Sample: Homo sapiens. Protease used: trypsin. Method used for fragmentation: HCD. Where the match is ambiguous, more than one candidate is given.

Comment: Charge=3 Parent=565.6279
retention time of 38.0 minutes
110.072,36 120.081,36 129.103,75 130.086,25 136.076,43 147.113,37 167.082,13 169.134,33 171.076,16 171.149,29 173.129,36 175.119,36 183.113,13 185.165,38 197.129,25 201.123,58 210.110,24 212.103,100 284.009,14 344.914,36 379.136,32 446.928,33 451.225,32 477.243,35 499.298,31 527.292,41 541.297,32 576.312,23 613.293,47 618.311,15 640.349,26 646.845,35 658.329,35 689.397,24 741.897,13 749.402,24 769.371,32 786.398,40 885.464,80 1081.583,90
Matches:
* ISSNPNPVVQMSVGHK isolated at M+1 (prob. 90%)
Elemental formula: C72H120N22O23S
Calculated monoisotopic mass: 1692.8617 Da
Share of listed intensity explained: 60%
Bond coverage: 8 of 15
Peaks accounted for:
110.072	immonium H
129.103	y1-H2O
130.086	y1-NH3
147.113	y1
169.134	PV-CO internal
173.129	a2
183.113	b2-H2O
197.129	PV internal
201.123	b2
212.103	NP internal
527.292	y5
541.297	y10(2+)
613.293	b6
646.845	y12(2+)
658.329	y6
769.371	y7-NH3
786.398	y7
885.464	y8
1081.583	y10